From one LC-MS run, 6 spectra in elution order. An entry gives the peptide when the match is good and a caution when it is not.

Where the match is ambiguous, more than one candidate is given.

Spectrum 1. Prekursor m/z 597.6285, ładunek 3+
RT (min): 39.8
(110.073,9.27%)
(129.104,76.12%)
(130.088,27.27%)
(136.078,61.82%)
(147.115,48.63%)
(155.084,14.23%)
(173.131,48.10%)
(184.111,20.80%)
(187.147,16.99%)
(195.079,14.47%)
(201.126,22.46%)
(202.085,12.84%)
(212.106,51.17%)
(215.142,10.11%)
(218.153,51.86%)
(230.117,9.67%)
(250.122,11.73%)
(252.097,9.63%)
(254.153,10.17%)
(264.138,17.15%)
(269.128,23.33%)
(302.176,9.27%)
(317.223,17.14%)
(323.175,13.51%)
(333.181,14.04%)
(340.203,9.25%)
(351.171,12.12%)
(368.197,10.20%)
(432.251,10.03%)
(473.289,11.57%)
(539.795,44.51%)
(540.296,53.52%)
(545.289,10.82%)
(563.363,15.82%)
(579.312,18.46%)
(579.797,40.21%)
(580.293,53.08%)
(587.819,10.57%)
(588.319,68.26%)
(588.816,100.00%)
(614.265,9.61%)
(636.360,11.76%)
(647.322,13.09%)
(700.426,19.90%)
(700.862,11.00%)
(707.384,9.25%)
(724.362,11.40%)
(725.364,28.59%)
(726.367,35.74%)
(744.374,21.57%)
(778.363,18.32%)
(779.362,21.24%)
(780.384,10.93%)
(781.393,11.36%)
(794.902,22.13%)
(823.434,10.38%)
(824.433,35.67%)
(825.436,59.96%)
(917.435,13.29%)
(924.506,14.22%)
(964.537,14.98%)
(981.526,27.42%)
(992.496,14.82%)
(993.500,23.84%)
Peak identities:
* 136.078 = imm Y
* 202.085 = b2
* 473.289 = y4
* 636.360 = y5
* 700.862 = y12^2+
* 707.384 = y6
* 744.374 = y13^2+
* 778.363 = b7-18
* 779.362 = b7-18 isotope
* 794.902 = y14^2+
Peptide candidates:
1. SNTSSYRDATAYLQGR picked at isotope +1 [0.60]
2. something unlisted [0.40]

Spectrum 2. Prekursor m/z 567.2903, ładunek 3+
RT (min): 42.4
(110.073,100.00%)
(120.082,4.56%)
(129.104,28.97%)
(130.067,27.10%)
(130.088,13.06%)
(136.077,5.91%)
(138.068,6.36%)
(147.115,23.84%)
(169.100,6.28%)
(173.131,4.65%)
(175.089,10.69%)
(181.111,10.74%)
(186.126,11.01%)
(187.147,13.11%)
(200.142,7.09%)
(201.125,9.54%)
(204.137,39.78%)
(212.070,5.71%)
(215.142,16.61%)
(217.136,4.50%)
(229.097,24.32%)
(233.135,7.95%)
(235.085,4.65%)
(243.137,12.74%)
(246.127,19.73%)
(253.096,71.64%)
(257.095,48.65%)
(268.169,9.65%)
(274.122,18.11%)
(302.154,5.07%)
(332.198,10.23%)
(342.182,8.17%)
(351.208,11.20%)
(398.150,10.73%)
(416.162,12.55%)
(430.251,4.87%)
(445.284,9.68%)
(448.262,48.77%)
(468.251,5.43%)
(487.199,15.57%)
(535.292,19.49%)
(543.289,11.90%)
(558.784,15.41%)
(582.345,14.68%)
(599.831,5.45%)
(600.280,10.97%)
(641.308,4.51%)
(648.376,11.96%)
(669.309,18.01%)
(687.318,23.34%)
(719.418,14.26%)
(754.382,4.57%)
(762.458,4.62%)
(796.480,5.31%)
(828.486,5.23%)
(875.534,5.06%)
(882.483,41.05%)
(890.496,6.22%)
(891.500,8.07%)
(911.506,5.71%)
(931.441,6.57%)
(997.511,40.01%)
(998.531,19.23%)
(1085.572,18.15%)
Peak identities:
* 110.073 = imm H
* 129.104 = y1-18
* 130.088 = y1-17
* 147.115 = y1
* 246.127 = a2
* 274.122 = b2
* 332.198 = y3
* 342.182 = int NNL
* 445.284 = y4
* 543.289 = y10^2+
* 582.345 = y5
* 599.831 = y11^2+
* 796.480 = y7
* 911.506 = y8
* 998.531 = y9
* 1085.572 = y10
Peptide candidates:
1. AW[+15.9949]NNLSSDTIHIGQK [0.70]
2. something unlisted [0.30]

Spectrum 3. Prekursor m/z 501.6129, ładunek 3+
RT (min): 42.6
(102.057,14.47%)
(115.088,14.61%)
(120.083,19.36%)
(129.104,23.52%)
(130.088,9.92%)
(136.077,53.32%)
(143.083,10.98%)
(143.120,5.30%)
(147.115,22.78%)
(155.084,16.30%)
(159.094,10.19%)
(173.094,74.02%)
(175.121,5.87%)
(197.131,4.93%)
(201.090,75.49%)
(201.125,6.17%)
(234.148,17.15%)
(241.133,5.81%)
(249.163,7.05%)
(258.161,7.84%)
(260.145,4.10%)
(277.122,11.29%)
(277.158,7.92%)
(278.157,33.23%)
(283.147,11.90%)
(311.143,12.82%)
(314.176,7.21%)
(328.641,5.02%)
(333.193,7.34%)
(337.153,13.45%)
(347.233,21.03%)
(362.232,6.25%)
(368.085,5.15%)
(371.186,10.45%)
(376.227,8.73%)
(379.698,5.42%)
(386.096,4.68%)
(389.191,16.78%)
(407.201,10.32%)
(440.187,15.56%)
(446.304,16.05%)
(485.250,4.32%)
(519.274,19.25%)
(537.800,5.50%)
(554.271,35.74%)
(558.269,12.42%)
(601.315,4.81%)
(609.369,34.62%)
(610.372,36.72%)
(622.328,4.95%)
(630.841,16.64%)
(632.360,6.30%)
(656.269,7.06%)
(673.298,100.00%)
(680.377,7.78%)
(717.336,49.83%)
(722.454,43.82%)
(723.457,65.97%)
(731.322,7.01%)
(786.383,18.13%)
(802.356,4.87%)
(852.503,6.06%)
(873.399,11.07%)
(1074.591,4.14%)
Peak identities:
* 115.088 = a2
* 129.104 = y1-18
* 130.088 = y1-17
* 143.083 = b2
* 147.115 = y1
* 159.094 = imm W
* 537.800 = y9^2+
* 622.328 = y10-17^2+
* 630.841 = y10^2+
* 680.377 = y11^2+
* 1074.591 = y9
Peptide candidates:
1. AAVWDDVKDKLNK picked at isotope +1 [0.65]
2. something unlisted [0.35]

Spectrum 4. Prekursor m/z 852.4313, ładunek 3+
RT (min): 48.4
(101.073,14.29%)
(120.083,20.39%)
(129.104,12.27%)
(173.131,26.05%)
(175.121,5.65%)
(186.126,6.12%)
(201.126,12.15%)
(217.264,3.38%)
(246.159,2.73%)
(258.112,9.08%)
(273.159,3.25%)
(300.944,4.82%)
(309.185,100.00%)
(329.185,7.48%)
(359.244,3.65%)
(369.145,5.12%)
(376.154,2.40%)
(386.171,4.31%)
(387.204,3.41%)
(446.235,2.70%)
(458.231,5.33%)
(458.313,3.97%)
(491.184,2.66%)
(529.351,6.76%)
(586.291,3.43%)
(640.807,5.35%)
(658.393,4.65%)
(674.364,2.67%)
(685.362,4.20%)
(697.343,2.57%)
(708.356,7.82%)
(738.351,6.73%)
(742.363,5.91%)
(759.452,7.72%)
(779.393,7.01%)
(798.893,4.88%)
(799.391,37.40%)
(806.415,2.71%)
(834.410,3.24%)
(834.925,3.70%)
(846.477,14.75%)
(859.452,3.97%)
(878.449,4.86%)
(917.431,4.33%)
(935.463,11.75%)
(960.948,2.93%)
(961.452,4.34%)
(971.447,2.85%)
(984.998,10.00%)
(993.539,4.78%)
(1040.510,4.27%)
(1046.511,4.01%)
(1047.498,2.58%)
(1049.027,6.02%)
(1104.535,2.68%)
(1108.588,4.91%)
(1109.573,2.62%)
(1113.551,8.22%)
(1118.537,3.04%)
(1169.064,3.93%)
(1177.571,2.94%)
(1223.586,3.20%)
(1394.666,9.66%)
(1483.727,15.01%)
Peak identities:
* 101.073 = imm Q
* 120.083 = imm F
* 173.131 = a2
* 175.121 = y1
* 186.126 = int GK
* 201.126 = b2
* 246.159 = y2
* 258.112 = int QE
* 273.159 = int SGK
* 329.185 = b3
* 359.244 = y3
* 376.154 = int PYD
* 386.171 = int QEQ
* 387.204 = int NSGK
* 458.231 = b4
* 458.313 = y4
* 491.184 = int PYDD
* 529.351 = y5
* 586.291 = b5
* 658.393 = y6
* 685.362 = b6
* 742.363 = y13^2+
* 759.452 = y7
* 806.415 = y14^2+
* 834.925 = y15^2+
* 846.477 = y8
* 878.449 = y16^2+
* 935.463 = y17^2+
* 984.998 = y18^2+
* 993.539 = y9
* 1040.510 = y19-17^2+
* 1049.027 = y19^2+
* 1104.535 = y20-18^2+
* 1108.588 = y10
* 1113.551 = y20^2+
* 1169.064 = y21-17^2+
* 1177.571 = y21^2+
* 1483.727 = y13
Peptide candidates:
1. SLQEQVNSGKPYDDFSTEAVLAR picked at isotope +1 [0.99]
Elemental formula: C110H172N30O40 | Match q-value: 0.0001

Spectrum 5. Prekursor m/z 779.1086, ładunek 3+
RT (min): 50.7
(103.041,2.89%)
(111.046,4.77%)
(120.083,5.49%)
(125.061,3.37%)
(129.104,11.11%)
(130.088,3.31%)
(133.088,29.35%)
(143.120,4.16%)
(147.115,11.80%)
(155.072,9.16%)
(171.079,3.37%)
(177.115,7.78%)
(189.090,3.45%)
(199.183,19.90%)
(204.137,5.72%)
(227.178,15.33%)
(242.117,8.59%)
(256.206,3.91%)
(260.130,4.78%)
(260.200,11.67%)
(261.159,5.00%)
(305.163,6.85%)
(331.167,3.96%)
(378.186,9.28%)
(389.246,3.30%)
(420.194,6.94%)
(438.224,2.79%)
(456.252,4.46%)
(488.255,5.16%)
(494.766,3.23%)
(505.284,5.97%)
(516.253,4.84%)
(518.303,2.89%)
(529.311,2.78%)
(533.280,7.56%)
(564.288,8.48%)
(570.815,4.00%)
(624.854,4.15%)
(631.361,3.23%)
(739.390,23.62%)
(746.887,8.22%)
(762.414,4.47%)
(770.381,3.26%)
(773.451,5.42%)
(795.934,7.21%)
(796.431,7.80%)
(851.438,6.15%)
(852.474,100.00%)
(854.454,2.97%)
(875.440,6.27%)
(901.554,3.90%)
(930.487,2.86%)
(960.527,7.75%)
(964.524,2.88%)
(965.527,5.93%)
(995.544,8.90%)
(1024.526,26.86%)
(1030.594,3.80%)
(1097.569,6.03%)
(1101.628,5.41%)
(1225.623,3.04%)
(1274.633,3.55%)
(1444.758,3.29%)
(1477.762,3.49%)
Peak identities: no ion series assigned
Peptide candidates: no confident match

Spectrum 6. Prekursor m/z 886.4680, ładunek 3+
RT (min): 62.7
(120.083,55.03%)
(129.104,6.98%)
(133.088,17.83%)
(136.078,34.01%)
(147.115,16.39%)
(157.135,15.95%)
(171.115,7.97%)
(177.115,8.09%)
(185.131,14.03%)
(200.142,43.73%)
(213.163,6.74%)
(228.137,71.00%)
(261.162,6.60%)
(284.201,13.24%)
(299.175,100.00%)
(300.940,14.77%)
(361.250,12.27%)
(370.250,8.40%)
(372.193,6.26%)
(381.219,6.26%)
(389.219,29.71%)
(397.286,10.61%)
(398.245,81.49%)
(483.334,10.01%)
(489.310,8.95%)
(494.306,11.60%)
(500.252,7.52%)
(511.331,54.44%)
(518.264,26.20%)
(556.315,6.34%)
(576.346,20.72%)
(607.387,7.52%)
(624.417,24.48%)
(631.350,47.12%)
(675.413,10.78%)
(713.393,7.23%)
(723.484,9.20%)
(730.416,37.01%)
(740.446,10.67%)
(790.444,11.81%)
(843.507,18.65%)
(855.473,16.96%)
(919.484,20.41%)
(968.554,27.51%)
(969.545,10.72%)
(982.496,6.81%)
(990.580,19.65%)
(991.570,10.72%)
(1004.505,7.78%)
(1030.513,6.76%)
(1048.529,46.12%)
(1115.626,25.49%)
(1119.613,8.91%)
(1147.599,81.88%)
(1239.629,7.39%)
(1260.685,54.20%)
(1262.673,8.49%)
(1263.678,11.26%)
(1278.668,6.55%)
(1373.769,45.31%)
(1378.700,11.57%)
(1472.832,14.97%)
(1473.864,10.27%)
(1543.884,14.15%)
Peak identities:
* 120.083 = imm F
* 129.104 = y1-18
* 136.078 = imm Y
* 147.115 = y1
* 157.135 = a2
* 185.131 = b2
* 372.193 = y3-17
* 389.219 = y3
* 500.252 = y4-18
* 518.264 = y4
* 556.315 = b6
* 631.350 = y5
* 713.393 = y6-17
* 730.416 = y6
* 740.446 = b8
* 843.507 = y7
* 855.473 = b9
* 968.554 = b10
* 990.580 = y8
* 1115.626 = b11
* 1119.613 = y9
* 1260.685 = b12-18
* 1263.678 = y11
* 1378.700 = y12
Peptide candidates:
1. ALAGDKAIDLFYDGSEFLVLENQK picked at isotope +1 [0.99]
Elemental formula: C121H186N28O39 | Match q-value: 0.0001

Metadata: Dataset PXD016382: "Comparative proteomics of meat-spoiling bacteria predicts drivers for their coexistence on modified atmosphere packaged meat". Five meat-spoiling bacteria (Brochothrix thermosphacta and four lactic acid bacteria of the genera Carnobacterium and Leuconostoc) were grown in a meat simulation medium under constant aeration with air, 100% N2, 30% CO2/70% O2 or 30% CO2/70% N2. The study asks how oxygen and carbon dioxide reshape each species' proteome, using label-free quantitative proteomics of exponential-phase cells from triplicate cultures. The digesting enzyme was trypsin. The measurements used Q Exactive HF-X as the mass spectrometer and HCD for fragmentation.